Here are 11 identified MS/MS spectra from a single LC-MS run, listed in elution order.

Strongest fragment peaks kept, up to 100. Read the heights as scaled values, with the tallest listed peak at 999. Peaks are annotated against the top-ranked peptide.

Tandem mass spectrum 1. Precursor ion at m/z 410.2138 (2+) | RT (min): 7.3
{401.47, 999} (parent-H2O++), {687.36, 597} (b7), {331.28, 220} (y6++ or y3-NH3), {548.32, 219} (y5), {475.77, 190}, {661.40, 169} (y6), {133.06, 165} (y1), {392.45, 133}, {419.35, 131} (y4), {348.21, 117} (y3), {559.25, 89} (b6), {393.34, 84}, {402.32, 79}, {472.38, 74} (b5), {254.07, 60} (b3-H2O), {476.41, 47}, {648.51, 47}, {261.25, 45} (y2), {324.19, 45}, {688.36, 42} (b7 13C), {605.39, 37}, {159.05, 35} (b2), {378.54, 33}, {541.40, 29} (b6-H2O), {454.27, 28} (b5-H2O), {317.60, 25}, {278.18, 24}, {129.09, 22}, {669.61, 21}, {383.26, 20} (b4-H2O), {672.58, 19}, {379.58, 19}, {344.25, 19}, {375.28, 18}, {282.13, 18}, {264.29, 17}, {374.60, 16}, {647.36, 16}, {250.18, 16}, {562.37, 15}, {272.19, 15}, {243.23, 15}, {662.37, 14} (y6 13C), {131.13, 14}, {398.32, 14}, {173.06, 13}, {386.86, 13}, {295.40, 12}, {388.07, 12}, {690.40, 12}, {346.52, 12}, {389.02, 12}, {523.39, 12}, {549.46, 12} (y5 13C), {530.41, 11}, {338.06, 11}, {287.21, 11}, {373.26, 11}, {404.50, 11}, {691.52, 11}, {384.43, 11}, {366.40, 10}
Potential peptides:
* ASLEASKN (prob. 0.99)
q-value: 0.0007 | Neutral mass: 818.413 Da | Order not shown by the fragments: A1-S2

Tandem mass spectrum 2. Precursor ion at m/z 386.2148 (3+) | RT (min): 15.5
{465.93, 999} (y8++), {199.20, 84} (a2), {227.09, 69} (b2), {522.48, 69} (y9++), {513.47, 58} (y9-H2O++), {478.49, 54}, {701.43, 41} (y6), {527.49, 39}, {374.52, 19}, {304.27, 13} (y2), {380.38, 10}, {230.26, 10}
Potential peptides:
* LITKPNGEER (prob. 0.90)
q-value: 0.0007 | Protein match: Large ribosomal subunit protein uL13 (rplM, A0A0P0F9S0) | Protein's organism: Bacteroides thetaiotaomicron | Neutral mass: 1155.623 Da | Order not shown by the fragments: T3-K4, P5-E8, E9-R10

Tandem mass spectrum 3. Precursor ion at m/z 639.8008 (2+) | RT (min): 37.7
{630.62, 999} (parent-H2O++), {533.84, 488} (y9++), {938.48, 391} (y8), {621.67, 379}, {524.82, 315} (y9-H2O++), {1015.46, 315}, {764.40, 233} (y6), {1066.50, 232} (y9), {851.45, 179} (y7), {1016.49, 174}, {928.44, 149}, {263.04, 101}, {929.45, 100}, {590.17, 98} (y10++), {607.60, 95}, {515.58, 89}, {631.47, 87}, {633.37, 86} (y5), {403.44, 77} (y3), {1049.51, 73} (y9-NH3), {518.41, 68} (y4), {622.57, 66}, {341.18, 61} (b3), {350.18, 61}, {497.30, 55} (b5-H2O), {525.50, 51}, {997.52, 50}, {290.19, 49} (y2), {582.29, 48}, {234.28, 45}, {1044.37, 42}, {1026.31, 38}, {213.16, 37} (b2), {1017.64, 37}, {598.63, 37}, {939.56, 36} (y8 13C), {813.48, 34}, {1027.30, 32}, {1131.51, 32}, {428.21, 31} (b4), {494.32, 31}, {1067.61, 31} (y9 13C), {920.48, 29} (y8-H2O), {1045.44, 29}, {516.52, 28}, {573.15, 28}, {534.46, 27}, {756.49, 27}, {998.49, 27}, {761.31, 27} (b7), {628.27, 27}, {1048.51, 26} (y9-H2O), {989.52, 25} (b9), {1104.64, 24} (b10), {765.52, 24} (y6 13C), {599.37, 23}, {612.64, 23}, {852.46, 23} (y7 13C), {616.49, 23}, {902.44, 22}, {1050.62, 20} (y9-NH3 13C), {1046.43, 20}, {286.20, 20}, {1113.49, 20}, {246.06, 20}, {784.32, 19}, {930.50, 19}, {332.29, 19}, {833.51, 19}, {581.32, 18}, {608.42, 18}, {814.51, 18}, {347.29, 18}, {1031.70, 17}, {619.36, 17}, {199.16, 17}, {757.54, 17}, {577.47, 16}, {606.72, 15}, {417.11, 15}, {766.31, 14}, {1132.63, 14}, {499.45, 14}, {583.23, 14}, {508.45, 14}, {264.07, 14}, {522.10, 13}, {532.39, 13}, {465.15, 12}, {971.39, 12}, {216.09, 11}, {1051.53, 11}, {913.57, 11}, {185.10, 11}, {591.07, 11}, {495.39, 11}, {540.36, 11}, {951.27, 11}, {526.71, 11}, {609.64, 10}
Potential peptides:
* VIQSSMDDLDR (prob. 0.99)
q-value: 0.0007 | Protein match: Uncharacterized protein (ERS852511_03999, A0A174SZ89) | Protein's organism: Bacteroides thetaiotaomicron | Neutral mass: 1277.587 Da | Order not shown by the fragments: none

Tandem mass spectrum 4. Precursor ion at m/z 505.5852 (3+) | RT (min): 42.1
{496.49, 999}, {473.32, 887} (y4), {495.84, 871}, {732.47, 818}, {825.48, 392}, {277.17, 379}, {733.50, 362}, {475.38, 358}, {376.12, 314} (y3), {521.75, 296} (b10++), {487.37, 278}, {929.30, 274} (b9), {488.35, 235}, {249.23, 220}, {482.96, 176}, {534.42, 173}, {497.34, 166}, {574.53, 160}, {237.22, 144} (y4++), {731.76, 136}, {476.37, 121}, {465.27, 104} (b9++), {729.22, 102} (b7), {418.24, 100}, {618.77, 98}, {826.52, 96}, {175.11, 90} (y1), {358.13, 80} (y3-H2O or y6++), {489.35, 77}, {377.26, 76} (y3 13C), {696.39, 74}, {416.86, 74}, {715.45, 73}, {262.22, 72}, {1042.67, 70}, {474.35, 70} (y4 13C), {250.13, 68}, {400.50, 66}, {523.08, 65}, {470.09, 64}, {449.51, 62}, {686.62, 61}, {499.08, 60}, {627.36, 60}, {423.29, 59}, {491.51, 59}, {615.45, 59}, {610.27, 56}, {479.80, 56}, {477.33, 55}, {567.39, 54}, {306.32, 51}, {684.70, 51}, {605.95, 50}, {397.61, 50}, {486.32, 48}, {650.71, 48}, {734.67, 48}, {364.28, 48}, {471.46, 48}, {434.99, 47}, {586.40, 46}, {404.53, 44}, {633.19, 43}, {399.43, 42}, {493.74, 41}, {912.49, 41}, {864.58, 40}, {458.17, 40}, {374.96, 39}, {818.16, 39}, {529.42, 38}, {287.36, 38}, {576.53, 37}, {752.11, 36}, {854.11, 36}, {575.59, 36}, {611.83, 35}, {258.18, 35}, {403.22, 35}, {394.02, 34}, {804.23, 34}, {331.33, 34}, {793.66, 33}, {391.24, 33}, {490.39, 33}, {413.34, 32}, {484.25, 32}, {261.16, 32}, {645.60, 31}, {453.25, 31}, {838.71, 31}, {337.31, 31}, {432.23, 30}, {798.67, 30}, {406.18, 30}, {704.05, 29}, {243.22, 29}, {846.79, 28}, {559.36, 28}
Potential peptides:
* VDANESIAEIPSNR (prob. 0.99)
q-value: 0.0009 | Protein match: Bacterodales T6SS protein TssB (ERS852511_03992, A0A174SYS8) | Protein's organism: Bacteroides thetaiotaomicron | Neutral mass: 1513.734 Da | Order not shown by the fragments: V1-I7, A8-E9, S12-N13

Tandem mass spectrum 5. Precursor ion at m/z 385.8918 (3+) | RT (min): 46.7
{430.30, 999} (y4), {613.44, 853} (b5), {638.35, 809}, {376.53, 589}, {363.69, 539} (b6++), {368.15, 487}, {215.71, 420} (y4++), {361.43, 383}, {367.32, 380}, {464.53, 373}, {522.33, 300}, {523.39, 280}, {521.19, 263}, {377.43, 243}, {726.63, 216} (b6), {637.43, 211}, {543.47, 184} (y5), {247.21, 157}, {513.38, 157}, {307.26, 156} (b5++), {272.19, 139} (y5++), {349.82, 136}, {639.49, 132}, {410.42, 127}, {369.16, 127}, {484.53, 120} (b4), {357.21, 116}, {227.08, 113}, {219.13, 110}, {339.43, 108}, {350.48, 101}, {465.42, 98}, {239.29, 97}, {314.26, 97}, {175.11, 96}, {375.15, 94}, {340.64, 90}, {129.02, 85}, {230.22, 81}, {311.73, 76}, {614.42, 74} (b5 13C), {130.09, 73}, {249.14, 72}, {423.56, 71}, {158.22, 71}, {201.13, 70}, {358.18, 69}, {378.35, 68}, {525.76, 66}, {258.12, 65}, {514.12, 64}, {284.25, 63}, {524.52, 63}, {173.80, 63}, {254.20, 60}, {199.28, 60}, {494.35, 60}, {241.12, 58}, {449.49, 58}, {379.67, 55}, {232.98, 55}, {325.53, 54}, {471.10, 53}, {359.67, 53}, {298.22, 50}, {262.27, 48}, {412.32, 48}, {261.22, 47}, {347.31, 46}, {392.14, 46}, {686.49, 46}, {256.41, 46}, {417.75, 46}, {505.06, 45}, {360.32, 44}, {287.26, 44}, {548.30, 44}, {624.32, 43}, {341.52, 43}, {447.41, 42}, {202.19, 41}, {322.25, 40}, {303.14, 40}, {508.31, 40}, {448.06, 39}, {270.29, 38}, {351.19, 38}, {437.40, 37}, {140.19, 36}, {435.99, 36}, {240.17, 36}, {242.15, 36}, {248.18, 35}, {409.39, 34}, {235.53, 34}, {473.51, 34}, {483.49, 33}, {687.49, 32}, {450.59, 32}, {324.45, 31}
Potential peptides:
* KLEIEIPEGK (prob. 0.98)
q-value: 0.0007 | Neutral mass: 1154.654 Da | Order not shown by the fragments: K1-I4, P7-K10

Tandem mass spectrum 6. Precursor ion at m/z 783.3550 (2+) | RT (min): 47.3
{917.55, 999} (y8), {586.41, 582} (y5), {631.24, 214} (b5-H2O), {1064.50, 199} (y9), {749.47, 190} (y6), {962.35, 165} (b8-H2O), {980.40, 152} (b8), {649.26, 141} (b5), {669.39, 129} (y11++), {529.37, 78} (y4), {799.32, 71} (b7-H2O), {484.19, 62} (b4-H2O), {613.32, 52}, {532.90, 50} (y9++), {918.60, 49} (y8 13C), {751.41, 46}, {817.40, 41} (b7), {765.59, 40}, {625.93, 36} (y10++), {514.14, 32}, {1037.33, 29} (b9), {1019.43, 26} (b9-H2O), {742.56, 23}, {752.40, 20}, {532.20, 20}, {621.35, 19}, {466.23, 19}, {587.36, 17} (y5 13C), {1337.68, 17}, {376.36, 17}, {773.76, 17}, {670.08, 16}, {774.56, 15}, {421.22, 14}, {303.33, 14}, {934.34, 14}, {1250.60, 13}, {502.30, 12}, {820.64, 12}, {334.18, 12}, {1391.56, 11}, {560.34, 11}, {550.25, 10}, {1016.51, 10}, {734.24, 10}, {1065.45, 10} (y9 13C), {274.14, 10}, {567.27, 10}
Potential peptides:
* EVSWM(ox)PAYGPEQR (prob. 0.99)
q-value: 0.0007 | Neutral mass: 1564.695 Da | Order not shown by the fragments: E1-V2, P6-A7, P10-R13

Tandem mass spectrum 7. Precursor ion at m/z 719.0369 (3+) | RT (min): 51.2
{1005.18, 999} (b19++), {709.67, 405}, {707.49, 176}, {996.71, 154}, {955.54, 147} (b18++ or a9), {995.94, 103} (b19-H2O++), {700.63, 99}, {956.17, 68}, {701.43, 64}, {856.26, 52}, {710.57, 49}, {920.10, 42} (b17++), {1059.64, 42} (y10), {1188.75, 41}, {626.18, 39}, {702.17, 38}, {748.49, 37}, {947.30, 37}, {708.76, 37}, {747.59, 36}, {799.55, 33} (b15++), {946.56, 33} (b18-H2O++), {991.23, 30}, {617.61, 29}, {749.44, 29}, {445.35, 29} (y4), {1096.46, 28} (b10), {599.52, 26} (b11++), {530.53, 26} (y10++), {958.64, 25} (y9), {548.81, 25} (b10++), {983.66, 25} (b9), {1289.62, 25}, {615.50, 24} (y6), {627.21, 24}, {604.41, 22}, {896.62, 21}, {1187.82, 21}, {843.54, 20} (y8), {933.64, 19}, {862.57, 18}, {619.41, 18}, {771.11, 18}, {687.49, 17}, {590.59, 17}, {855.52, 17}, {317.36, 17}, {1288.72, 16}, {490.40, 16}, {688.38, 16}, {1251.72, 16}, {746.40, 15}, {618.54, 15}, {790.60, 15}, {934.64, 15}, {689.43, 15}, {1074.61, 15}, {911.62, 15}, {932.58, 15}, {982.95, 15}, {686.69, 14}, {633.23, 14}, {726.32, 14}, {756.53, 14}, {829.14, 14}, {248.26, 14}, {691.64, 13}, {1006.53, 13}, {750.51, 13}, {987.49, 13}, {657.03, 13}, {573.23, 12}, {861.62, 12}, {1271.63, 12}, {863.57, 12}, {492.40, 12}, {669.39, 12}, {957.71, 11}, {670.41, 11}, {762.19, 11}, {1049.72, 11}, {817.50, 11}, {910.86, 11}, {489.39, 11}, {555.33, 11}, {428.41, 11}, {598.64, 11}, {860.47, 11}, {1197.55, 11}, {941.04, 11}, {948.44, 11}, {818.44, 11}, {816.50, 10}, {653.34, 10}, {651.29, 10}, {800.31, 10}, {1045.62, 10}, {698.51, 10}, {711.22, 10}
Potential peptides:
* QIEGAQVEQITDNNGLQAVK (prob. 0.99)
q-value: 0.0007 | Neutral mass: 2154.089 Da | Order not shown by the fragments: Q1-Q9, A18-V19

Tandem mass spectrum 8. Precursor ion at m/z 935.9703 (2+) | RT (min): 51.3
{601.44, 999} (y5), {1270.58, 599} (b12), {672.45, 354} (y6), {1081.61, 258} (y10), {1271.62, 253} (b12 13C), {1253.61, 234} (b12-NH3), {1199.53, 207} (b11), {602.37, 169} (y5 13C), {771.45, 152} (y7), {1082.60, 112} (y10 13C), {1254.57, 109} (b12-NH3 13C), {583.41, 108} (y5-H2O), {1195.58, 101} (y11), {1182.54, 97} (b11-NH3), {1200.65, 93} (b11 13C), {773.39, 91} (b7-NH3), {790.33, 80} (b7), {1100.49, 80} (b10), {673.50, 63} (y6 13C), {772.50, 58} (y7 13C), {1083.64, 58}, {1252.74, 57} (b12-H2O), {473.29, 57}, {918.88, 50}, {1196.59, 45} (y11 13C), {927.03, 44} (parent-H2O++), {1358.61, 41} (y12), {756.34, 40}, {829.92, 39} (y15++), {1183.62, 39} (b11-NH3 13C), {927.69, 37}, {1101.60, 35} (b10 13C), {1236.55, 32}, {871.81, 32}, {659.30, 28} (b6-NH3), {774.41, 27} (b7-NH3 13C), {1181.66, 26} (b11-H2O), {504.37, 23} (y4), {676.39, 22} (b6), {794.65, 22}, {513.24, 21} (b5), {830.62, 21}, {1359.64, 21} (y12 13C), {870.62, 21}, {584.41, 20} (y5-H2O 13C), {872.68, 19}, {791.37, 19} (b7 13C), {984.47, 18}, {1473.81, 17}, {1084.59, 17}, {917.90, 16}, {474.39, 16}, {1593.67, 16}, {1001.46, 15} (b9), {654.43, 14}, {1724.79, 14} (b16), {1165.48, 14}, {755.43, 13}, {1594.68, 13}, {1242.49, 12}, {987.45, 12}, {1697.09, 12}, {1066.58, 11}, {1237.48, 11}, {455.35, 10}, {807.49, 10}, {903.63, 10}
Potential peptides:
* VLANDYNPNVVAPPEMK (prob. 0.99)
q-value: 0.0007 | Neutral mass: 1869.926 Da | Order not shown by the fragments: V1-L2, A3-D5, P8-N9, P14-M16

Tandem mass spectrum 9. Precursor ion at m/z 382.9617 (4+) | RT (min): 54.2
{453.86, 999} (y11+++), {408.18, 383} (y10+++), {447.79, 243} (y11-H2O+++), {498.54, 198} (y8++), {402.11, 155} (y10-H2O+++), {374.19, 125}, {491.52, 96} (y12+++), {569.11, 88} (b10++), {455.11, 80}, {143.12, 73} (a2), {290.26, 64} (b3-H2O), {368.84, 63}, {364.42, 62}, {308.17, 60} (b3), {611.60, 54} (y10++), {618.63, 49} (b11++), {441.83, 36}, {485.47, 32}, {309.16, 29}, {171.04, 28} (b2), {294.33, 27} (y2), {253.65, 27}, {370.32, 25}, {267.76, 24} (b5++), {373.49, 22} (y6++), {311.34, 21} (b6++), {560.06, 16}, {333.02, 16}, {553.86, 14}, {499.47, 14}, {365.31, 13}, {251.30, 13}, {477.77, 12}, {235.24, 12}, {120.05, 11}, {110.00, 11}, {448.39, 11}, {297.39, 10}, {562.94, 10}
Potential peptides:
* GLHPESYRPVVFK (prob. 0.99)
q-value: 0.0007 | Protein match: Large ribosomal subunit protein bL31B (rpmE2, Q8A733) | Protein's organism: Bacteroides thetaiotaomicron | Neutral mass: 1527.818 Da | Order not shown by the fragments: P4-E5, R8-V10, F12-K13

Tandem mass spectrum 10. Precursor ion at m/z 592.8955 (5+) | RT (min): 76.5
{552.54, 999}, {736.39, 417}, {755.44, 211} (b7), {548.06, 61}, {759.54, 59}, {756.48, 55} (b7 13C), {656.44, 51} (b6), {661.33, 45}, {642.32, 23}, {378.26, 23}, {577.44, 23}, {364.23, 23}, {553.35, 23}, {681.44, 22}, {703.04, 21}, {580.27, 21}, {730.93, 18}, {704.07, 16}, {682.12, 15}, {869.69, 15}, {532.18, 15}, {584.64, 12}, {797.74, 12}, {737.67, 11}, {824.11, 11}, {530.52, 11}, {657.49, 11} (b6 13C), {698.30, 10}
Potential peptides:
* VDKVDVVPQGWGSPTEVFEHALEHER (prob. 0.90)
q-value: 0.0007 | Protein match: Ferritin (DW011_06335, A0A0P0ESW6) | Protein's organism: Bacteroides thetaiotaomicron | Neutral mass: 2959.441 Da | Order not shown by the fragments: V1-V6, P8-R26

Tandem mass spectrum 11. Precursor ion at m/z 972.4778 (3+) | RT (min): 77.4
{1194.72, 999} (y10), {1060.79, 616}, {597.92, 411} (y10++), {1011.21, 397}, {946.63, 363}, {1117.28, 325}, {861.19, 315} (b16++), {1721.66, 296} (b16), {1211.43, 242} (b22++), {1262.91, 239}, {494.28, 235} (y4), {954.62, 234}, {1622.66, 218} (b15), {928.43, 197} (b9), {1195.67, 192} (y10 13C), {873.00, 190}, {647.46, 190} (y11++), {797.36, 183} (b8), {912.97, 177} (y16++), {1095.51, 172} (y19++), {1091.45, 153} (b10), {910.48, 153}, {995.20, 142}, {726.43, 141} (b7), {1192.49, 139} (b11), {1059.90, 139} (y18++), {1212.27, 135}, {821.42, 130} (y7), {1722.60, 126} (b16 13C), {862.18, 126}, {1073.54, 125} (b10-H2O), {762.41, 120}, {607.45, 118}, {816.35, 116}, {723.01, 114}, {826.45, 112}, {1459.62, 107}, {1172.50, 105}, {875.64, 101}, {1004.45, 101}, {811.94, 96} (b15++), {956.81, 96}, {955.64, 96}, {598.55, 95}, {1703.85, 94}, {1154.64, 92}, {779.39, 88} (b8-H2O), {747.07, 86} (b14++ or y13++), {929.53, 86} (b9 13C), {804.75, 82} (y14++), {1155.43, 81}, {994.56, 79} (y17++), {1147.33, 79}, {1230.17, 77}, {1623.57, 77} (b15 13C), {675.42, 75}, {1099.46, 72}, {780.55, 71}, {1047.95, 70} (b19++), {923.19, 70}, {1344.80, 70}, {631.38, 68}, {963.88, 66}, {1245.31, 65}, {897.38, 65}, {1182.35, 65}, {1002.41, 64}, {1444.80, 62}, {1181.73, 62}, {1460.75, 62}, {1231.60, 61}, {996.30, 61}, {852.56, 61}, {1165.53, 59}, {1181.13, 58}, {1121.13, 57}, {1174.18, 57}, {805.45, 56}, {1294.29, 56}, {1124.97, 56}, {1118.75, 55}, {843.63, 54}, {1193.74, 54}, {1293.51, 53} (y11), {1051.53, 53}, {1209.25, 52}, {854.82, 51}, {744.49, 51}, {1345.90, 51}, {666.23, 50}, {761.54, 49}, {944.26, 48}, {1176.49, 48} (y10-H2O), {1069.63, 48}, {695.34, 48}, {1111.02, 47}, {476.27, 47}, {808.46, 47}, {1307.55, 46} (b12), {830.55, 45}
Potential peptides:
* IISLADIAMYTDDAEVPLYDVLEAM(ox)K (prob. 0.99)
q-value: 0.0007 | Neutral mass: 2914.412 Da | Order not shown by the fragments: I1-I7, D13-E15, P17-Y19, D20-L22, E23-K26

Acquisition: The sample originates from Bacteroides thetaiotaomicron. The sample: strain: 3731. Digestion of the proteins employed trypsin. MS instrument: LTQ Orbitrap Classic | fragmentation: CID. Fragment m/z values are accurate only to about 0.5.